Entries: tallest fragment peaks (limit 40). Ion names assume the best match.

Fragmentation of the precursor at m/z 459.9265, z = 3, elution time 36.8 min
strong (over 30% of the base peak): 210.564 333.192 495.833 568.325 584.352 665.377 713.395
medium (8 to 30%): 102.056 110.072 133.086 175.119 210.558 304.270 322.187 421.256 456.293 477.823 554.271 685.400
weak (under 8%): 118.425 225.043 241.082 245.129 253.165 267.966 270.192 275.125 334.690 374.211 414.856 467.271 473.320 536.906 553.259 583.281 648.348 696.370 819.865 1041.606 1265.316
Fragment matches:
m/z 102.056: imm E
m/z 175.119: y1
m/z 245.129: internal PF
m/z 253.165: b2-17
m/z 270.192: b2
m/z 322.187: y2
m/z 333.192: y5^2+
m/z 421.256: y3
m/z 456.293: b4
m/z 568.325: y4
m/z 584.352: b5
m/z 648.348: y5-17
m/z 665.377: y5
m/z 685.400: a6
m/z 696.370: b6-17
m/z 713.395: b6
First choice: LRVSQEPFVFR (very strong)
Modified residues: none
Chemical formula: C64H100N18O16
Precursor mass error: +0.9 ppm
Precursor neutral mass: 1376.758 Da

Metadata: Sample origin: Homo sapiens. The proteins were cleaved with trypsin. Spectra were acquired by HCD fragmentation.